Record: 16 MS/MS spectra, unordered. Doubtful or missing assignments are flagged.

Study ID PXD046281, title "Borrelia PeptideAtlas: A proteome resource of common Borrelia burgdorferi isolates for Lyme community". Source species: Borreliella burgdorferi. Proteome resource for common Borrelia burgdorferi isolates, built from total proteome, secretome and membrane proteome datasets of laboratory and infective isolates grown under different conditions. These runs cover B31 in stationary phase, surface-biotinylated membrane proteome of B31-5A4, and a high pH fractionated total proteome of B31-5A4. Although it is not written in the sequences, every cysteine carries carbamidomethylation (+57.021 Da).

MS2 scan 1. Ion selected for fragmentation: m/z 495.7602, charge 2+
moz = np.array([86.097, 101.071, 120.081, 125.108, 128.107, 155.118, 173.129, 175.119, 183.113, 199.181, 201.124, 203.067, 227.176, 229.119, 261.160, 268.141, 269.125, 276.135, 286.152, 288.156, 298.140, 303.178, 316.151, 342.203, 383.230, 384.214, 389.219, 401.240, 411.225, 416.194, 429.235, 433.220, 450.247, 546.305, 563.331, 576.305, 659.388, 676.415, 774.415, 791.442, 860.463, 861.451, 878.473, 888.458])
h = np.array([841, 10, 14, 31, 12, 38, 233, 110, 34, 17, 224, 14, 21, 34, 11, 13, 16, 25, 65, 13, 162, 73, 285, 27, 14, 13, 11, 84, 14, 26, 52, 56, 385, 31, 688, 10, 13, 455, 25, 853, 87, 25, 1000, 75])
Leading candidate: [Glu->pyro-Glu]-ESN[Deamidated]KM[Oxidation]ILR isolated at M+1 (98%)
PTMs: cyclisation to pyroglutamate on the N-terminus, deamidation on N3 and oxidation on M5
Backbone bonds with an ion: 4 of 7
Explained peaks: L/I immonium at 86.097, y1 at 175.119, int IL-CO at 199.181, int SN[Deamidated] at 203.067, int IL at 227.176, int KM[Oxidation] at 276.135, int KM[Oxidation]I at 389.219, y5-NH3 at 659.388, y5 at 676.415, y6-NH3 at 774.415, y6 at 791.442, y7-H2O at 860.463, y7-NH3 at 861.451, y7 at 878.473

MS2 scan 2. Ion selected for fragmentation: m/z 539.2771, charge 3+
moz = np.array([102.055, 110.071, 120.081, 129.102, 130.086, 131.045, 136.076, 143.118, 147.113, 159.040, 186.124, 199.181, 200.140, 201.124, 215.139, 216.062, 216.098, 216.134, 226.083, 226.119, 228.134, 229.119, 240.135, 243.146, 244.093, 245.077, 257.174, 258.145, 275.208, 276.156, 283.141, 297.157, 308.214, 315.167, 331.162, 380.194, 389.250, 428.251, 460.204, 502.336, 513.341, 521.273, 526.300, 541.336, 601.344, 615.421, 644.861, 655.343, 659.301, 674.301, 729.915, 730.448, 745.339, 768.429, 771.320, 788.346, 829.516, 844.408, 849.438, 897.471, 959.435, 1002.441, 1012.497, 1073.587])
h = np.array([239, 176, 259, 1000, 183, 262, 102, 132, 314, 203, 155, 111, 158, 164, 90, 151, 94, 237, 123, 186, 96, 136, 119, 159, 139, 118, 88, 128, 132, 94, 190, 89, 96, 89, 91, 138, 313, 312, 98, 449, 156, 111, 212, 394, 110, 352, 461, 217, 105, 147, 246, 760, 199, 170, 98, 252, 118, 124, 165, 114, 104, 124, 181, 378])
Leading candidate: FETIIS[Phospho]DNIINKK isolated at M+1 (75%); else FETIIS[Phospho]DN[Deamidated]IINKK (10%); else anything else (15%)
Explained peaks (best match): E immonium at 102.055, F immonium at 120.081, y1-H2O at 129.102, y1-NH3 at 130.086, y1 at 147.113, y2 at 275.208, y5^2 at 308.214, y3 at 389.250, y4 at 502.336, y5 at 615.421

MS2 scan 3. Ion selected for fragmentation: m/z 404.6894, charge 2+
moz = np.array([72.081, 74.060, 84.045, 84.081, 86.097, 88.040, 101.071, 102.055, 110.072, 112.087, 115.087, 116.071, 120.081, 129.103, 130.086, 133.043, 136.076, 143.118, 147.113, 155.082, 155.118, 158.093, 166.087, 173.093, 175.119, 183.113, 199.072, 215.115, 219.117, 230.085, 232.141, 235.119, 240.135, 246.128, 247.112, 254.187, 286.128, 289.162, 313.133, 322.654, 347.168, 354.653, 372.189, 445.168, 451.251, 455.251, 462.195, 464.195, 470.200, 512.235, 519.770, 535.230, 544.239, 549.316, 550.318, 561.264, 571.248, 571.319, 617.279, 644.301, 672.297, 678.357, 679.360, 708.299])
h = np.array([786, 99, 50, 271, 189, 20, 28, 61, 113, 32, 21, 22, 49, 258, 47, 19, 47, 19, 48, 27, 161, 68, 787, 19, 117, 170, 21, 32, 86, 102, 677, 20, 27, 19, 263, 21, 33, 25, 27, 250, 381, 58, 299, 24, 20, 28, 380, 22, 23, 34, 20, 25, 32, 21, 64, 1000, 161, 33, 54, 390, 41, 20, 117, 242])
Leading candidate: VM[Oxidation]VDDGR isolated at M+1 (99%)
PTMs: oxidation on M2
Backbone bonds with an ion: 6 of 6
Explained peaks: V immonium at 72.081, D immonium at 88.040, R-NH3 immonium at 112.087, y1-NH3 at 158.093, y1 at 175.119, b2-CH4SO at 183.113, y2-NH3 at 215.115, a2 at 219.117, y2 at 232.141, b2 at 247.112, y6-CH4SO^2 at 322.654, y3 at 347.168, y6^2 at 354.653, prec-CH4SO^2 at 372.189, y4-NH3 at 445.168, y4 at 462.195, b5-CH4SO at 512.235, y5-NH3 at 544.239, y5 at 561.264, y6-CH4SO at 644.301, y6 at 708.299

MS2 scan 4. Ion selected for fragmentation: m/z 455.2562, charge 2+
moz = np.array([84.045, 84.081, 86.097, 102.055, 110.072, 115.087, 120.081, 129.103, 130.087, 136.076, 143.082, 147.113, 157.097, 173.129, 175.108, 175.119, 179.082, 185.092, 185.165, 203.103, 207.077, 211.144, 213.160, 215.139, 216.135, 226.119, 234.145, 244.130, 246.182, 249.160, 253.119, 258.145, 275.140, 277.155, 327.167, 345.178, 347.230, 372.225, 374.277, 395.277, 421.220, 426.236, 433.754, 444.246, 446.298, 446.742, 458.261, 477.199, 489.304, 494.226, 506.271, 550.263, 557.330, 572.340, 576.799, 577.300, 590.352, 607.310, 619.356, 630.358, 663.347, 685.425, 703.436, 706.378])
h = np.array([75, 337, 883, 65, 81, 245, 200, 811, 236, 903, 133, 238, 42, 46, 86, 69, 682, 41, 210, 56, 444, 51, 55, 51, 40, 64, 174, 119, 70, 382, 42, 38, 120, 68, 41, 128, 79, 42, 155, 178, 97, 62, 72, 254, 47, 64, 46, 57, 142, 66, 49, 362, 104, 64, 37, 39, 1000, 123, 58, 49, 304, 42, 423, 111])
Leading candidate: [Acetyl]-YITDKVK isolated at M+1 (90%)
PTMs: acetylation on the N-terminus
Backbone bonds with an ion: 6 of 6
Explained peaks: K-NH3 immonium at 84.081, L/I immonium at 86.097, y1-H2O at 129.103, y1-NH3 at 130.087, Y immonium at 136.076, y1 at 147.113, y2 at 246.182, int TDK-H2O at 327.167, int TDK at 345.178, y3 at 374.277, int TDKV at 444.246, int ITDK at 458.261, y4 at 489.304, y5-H2O at 572.340, y5 at 590.352, y6-H2O at 685.425, y6 at 703.436

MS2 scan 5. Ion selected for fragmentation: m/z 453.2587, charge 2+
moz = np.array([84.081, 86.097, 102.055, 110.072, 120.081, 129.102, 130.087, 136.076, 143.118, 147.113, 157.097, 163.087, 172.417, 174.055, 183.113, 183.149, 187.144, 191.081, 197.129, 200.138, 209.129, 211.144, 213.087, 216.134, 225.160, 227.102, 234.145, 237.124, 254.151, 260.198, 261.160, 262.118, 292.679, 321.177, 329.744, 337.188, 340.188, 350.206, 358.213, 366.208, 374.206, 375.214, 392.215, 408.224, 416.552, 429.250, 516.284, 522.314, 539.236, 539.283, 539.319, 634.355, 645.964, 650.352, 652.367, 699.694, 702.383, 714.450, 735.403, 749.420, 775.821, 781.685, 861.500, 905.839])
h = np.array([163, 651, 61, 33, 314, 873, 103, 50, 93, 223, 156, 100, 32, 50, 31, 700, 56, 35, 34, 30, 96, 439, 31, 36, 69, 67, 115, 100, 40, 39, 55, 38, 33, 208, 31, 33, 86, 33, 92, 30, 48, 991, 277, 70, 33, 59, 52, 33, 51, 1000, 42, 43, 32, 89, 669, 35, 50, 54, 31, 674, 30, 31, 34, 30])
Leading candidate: [Acetyl]-LPLFASSK isolated at M+1 (90%)
PTMs: acetylation on the N-terminus
Backbone bonds with an ion: 7 of 7
Explained peaks: K-NH3 immonium at 84.081, L/I immonium at 86.097, F immonium at 120.081, y1-H2O at 129.102, y1-NH3 at 130.087, y1 at 147.113, int PL-CO at 183.149, int PL at 211.144, y2-H2O at 216.134, a2 at 225.160, y2 at 234.145, int LF at 261.160, y3 at 321.177, int PLF at 358.213, y7-H2O^2 at 366.208, y4-H2O at 374.206, y7^2 at 375.214, y4 at 392.215, int PLFA at 429.250, int PLFAS at 516.284, y5 at 539.283, y6-H2O at 634.355, y6 at 652.367, y7 at 749.420

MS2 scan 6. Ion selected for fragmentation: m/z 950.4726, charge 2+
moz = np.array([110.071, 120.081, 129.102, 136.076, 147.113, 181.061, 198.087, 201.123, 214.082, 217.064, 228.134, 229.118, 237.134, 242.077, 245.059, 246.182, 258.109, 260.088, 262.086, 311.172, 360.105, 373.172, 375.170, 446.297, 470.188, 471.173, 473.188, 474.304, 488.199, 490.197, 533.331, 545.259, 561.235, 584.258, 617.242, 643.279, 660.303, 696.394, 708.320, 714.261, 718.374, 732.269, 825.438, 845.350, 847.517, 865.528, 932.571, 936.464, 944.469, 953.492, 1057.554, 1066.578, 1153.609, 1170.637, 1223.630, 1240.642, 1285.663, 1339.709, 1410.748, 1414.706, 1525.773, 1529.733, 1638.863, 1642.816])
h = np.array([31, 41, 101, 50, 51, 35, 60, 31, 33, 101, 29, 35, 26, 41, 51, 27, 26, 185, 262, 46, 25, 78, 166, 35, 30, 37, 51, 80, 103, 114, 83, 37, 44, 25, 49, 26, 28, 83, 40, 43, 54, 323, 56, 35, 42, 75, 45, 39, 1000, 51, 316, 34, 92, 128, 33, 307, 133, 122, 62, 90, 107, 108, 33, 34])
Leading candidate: M[Oxidation]NLDAVSSLQEYSSLVK (99%)
PTMs: oxidation on M1
Error: +0.6 ppm
Backbone bonds with an ion: 14 of 16
Explained peaks: y1-H2O at 129.102, Y immonium at 136.076, y1 at 147.113, b2-CH4SO at 198.087, b2-NH3 at 245.059, y2 at 246.182, b2 at 262.086, b3-CH4SO at 311.172, int DAVS at 373.172, b3 at 375.170, y4 at 446.297, b4 at 490.197, y5 at 533.331, b5 at 561.235, b6-NH3 at 643.279, b6 at 660.303, y6 at 696.394, y7 at 825.438, y8-NH3 at 936.464, y8 at 953.492, y9 at 1066.578, y10 at 1153.609, y11 at 1240.642, y12 at 1339.709, y13 at 1410.748, y14 at 1525.773, y15 at 1638.863

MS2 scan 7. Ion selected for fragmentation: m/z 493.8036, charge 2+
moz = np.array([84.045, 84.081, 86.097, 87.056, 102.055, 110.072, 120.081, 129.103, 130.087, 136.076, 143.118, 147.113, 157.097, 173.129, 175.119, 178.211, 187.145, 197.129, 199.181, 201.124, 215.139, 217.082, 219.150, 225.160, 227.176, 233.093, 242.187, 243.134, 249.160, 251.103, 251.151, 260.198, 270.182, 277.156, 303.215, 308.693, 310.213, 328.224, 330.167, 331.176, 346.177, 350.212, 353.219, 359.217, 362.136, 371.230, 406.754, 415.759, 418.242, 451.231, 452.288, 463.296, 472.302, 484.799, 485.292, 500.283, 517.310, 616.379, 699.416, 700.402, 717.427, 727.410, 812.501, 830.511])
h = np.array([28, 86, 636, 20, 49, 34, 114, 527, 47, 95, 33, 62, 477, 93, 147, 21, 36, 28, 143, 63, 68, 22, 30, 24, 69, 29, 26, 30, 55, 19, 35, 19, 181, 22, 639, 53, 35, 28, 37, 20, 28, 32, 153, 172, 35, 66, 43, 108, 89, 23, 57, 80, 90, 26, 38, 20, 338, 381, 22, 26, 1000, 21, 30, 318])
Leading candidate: [Acetyl]-LLTVVDKR isolated at M+1 (90%)
PTMs: acetylation on the N-terminus
Backbone bonds with an ion: 7 of 7
Explained peaks: K-NH3 immonium at 84.081, L/I immonium at 86.097, int TV-CO at 173.129, y1 at 175.119, int LT-CO at 187.145, int LT-H2O at 197.129, int TV at 201.124, int LT at 215.139, y2 at 303.215, y5^2 at 308.693, y6-H2O^2 at 350.212, y6^2 at 359.217, y7-H2O^2 at 406.754, y7^2 at 415.759, y3 at 418.242, y4-NH3 at 500.283, y4 at 517.310, y5 at 616.379, y6-H2O at 699.416, y6-NH3 at 700.402, y6 at 717.427, y7-H2O at 812.501, y7 at 830.511

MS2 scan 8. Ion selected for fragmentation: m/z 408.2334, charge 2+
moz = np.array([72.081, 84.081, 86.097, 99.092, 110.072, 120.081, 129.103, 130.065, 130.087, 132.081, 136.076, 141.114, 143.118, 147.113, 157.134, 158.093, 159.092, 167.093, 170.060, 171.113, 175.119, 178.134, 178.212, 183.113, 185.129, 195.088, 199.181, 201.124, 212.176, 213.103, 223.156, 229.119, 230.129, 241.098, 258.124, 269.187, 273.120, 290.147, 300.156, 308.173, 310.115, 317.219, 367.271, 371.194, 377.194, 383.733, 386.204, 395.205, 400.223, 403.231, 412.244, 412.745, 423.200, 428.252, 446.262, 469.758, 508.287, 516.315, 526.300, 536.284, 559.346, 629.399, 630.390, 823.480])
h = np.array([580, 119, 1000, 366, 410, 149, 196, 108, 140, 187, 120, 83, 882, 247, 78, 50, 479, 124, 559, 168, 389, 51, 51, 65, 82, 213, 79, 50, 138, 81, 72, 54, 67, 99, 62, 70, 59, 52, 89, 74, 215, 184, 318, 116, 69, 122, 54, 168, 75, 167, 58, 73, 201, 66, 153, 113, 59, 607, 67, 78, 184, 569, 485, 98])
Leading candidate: AN[Deamidated]LILN[Deamidated]R (99%)
PTMs: deamidation on N2 and deamidation on N6
Error: -3.2 ppm
Backbone bonds with an ion: 5 of 6
Explained peaks: L/I immonium at 86.097, y1-NH3 at 158.093, y1 at 175.119, y2-NH3 at 273.120, y2 at 290.147, b3 at 300.156, y3-NH3 at 386.204, y3 at 403.231, y4 at 516.315, y5 at 629.399

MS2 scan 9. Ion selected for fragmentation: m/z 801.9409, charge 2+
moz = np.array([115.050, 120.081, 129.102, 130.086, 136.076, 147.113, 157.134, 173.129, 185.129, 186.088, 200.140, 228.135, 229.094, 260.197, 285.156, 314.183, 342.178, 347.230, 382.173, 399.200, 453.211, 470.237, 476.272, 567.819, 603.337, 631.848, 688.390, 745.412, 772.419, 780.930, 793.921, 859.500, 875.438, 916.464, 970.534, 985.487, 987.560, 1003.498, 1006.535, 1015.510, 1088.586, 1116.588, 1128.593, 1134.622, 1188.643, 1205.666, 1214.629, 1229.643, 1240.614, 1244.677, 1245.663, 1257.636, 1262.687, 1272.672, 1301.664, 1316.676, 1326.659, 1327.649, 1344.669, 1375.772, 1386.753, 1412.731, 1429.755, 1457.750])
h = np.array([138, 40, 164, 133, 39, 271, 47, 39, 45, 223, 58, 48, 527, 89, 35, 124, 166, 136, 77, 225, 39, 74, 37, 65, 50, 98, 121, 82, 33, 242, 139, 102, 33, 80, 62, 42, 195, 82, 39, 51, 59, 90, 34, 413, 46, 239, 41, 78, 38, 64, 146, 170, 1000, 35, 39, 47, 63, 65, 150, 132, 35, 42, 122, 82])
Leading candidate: [Acetyl]-ANLGAFQNRLESIK (90%)
PTMs: acetylation on the N-terminus
Error: +9.2 ppm
Backbone bonds with an ion: 11 of 13
Explained peaks: F immonium at 120.081, y1-H2O at 129.102, y1-NH3 at 130.086, y1 at 147.113, int NL-CO at 200.140, int NL at 228.135, y2 at 260.197, int NLG at 285.156, y3 at 347.230, y4 at 476.272, y9^2 at 567.819, y10^2 at 603.337, y11^2 at 631.848, y12^2 at 688.390, y13^2 at 745.412, y7 at 859.500, y8-NH3 at 970.534, y8 at 987.560, y9 at 1134.622, y10-NH3 at 1188.643, y10 at 1205.666, y11-H2O at 1244.677, y11-NH3 at 1245.663, y11 at 1262.687, y12 at 1375.772

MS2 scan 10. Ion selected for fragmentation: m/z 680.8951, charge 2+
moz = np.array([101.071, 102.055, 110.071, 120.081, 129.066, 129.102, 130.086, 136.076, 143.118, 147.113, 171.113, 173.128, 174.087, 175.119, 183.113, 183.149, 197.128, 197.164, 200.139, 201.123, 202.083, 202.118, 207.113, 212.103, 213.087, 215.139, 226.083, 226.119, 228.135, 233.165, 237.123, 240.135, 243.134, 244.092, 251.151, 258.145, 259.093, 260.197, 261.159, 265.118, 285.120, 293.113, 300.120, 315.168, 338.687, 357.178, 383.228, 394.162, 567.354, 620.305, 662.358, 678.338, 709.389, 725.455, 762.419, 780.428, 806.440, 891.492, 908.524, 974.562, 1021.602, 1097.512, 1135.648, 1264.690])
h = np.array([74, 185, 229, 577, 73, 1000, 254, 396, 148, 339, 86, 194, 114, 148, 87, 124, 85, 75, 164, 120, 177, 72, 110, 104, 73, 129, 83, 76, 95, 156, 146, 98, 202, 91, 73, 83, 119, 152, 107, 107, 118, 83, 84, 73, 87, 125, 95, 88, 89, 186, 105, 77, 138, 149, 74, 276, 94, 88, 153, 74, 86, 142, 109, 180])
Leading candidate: no confident match

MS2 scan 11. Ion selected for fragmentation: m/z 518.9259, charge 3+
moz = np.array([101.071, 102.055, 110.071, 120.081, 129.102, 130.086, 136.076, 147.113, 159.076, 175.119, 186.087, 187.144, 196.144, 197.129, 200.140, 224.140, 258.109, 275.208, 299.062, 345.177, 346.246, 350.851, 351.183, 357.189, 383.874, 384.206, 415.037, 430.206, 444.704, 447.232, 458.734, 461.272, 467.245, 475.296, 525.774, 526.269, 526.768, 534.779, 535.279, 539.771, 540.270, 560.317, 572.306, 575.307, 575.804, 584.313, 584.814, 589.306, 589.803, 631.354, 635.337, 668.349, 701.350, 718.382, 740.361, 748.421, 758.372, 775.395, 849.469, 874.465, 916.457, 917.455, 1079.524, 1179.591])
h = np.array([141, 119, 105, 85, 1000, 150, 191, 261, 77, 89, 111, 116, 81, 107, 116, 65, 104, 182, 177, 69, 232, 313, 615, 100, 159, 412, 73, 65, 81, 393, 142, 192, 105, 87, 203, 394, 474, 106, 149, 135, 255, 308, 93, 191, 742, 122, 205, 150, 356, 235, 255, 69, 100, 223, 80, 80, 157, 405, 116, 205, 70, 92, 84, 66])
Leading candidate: [Acetyl]-LDM[Oxidation]YVVGQEDAKK isolated at M+1 (99%)
PTMs: acetylation on the N-terminus and oxidation on M3
Backbone bonds with an ion: 6 of 12
Explained peaks: Q immonium at 101.071, E immonium at 102.055, y1-H2O at 129.102, y1-NH3 at 130.086, Y immonium at 136.076, y1 at 147.113, y2 at 275.208, y3 at 346.246, y4 at 461.272, y5-H2O at 572.306, y6-NH3 at 701.350, y7-NH3 at 758.372, y7 at 775.395, y8 at 874.465

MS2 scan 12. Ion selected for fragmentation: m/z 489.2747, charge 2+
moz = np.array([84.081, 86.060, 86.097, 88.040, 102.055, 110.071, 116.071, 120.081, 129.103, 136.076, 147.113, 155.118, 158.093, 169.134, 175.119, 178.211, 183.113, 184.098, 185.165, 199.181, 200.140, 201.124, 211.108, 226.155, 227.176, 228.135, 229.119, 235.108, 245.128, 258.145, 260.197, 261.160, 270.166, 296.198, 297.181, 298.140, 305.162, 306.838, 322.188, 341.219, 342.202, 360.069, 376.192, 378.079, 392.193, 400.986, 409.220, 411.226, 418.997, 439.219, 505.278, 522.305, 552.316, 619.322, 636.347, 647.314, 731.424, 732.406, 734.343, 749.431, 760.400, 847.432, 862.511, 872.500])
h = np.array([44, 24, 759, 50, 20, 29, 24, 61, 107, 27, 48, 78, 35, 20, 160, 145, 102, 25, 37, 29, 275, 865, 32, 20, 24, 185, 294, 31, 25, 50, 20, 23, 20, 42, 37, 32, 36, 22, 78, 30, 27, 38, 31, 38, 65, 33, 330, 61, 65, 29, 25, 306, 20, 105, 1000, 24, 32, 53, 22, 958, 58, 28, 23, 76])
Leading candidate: N[Deamidated]LLNISFR (99%)
PTMs: deamidation on N1
Error: +0.7 ppm
Backbone bonds with an ion: 7 of 7
Explained peaks: L/I immonium at 86.097, a1 at 88.040, F immonium at 120.081, y1-NH3 at 158.093, y1 at 175.119, int LL-CO at 199.181, int LN-CO at 200.140, a2 at 201.124, b2-H2O at 211.108, int LL at 227.176, int LN at 228.135, b2 at 229.119, int SF at 235.108, y2-NH3 at 305.162, y2 at 322.188, int LLN at 341.219, b3 at 342.202, y3-NH3 at 392.193, y3 at 409.220, b4-NH3 at 439.219, y4-NH3 at 505.278, y4 at 522.305, y5-NH3 at 619.322, y5 at 636.347, y6-H2O at 731.424, y6-NH3 at 732.406, y6 at 749.431, y7 at 862.511

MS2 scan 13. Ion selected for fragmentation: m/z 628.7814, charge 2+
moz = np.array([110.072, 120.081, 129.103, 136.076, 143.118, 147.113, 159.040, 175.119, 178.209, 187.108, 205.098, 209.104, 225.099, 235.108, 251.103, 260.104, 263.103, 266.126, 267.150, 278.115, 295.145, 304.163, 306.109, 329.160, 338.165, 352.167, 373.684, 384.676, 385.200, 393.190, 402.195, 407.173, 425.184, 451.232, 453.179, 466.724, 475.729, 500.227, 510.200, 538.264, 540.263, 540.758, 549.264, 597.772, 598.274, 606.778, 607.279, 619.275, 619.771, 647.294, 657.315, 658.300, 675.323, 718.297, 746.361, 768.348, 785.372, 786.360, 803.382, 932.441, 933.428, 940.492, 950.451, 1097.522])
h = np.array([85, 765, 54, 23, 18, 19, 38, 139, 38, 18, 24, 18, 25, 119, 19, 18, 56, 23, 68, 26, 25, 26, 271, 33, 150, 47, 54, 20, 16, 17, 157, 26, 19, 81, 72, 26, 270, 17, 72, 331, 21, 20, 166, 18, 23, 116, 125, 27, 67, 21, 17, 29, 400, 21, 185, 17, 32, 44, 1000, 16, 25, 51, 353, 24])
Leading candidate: [Acetyl]-DFFGAHSFER isolated at M+2 (90%)
PTMs: acetylation on the N-terminus
Backbone bonds with an ion: 9 of 9
Explained peaks: H immonium at 110.072, F immonium at 120.081, y1 at 175.119, int FG at 205.098, int AH at 209.104, int HS at 225.099, int SF at 235.108, int GAH at 266.126, int FF-CO at 267.150, int FF at 295.145, y2 at 304.163, y5-H2O^2 at 329.160, y5^2 at 338.165, int FFG at 352.167, y6^2 at 373.684, y7-H2O^2 at 393.190, y7^2 at 402.195, y3 at 451.232, y8-H2O^2 at 466.724, y8^2 at 475.729, y4 at 538.264, y9-H2O^2 at 540.263, y9-H2O^2 13C at 540.758, y9^2 at 549.264, prec-NH3^2 at 619.275, prec-NH3^2 13C at 619.771, y5-H2O at 657.315, y5-NH3 at 658.300, y5 at 675.323, y6 at 746.361, y7-H2O at 785.372, y7-NH3 at 786.360, y7 at 803.382, y8-H2O at 932.441, y8-NH3 at 933.428, y8 at 950.451, y9 at 1097.522

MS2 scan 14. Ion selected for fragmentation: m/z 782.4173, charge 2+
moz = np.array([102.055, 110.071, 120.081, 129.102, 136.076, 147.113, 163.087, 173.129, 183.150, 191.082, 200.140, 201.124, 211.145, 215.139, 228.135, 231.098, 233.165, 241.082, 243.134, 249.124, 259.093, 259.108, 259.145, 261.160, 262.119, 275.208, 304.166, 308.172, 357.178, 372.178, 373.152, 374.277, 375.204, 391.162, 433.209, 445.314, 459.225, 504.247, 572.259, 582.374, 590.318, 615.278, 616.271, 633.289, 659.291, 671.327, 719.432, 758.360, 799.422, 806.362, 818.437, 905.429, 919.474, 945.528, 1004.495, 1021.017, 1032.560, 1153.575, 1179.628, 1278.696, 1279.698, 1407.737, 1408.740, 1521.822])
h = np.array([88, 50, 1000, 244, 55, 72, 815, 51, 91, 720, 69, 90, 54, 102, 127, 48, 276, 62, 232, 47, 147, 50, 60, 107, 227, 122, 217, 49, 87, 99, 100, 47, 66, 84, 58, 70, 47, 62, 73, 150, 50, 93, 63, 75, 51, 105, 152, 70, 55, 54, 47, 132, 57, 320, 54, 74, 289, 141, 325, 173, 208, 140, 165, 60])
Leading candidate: [Acetyl]-LEVFSPEHHAVKK isolated at M+1 (99%)
PTMs: acetylation on the N-terminus
Backbone bonds with an ion: 11 of 12
Explained peaks: E immonium at 102.055, H immonium at 110.071, F immonium at 120.081, y1-H2O at 129.102, y1 at 147.113, y2 at 275.208, int HAV at 308.172, y3 at 374.277, y4 at 445.314, int PEHHA at 572.259, y5 at 582.374, y10^2 at 590.318, int PEHHAV at 671.327, y6 at 719.432, y8 at 945.528, y9 at 1032.560, y10 at 1179.628, y11 at 1278.696, y11 13C at 1279.698, y12 at 1407.737, y12 13C at 1408.740

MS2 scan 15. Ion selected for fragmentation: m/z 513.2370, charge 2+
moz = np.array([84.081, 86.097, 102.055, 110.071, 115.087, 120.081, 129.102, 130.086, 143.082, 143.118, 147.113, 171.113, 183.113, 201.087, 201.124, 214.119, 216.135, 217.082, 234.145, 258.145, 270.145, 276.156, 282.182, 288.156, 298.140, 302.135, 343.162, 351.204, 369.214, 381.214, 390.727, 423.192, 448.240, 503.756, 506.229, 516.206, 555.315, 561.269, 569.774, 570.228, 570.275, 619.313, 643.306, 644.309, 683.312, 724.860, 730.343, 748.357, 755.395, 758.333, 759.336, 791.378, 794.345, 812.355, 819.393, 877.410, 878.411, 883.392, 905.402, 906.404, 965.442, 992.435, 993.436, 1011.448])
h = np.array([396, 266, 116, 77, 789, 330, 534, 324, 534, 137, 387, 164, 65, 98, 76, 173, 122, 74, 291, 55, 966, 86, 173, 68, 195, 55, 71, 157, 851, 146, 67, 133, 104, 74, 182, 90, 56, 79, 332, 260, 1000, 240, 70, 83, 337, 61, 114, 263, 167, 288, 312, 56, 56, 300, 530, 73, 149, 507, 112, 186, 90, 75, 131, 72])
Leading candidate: [Acetyl]-VAEIM[Oxidation]M[Oxidation]EK isolated at M+1 (90%)
PTMs: acetylation on the N-terminus, oxidation on M5 and oxidation on M6
Backbone bonds with an ion: 7 of 7
Explained peaks: K-NH3 immonium at 84.081, L/I immonium at 86.097, E immonium at 102.055, y1-H2O at 129.102, y1-NH3 at 130.086, y1 at 147.113, y2-H2O at 258.145, y2 at 276.156, y3 at 423.192, y4-CH4SO at 506.229, y4 at 570.228, y5-CH4SO at 619.313, y5 at 683.312, y6-CH4SO at 748.357, y6-H2O at 794.345, y6 at 812.355, y7-CH4SO at 819.393, y7 at 883.392

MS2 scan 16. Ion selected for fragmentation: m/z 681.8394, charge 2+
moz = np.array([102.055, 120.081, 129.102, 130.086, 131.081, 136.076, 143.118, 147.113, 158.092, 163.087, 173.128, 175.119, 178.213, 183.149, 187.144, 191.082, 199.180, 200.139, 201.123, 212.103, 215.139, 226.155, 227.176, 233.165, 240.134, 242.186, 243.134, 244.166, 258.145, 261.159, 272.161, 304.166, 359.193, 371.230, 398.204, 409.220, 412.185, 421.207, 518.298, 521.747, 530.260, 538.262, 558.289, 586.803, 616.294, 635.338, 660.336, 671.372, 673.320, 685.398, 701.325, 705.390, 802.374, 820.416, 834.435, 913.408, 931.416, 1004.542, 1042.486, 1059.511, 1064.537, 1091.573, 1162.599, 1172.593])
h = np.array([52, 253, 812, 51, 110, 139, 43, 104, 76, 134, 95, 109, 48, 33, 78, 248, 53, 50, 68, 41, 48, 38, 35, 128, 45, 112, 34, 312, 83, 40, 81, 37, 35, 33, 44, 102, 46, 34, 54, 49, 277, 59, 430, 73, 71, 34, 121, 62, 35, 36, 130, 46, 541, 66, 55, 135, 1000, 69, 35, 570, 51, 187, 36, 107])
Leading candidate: [Acetyl]-FLKETYEAYR isolated at M+1 (99%)
PTMs: acetylation on the N-terminus
Backbone bonds with an ion: 8 of 9
Explained peaks: E immonium at 102.055, F immonium at 120.081, Y immonium at 136.076, y1-NH3 at 158.092, y1 at 175.119, int KE-H2O at 240.134, int LK at 242.186, int KE at 258.145, int KET at 359.193, int LKE at 371.230, y3 at 409.220, y8-NH3^2 at 521.747, y8^2 at 530.260, y4 at 538.262, y9^2 at 586.803, y5 at 701.325, y6 at 802.374, y7-H2O at 913.408, y7 at 931.416, y8-NH3 at 1042.486, y8 at 1059.511, y9 at 1172.593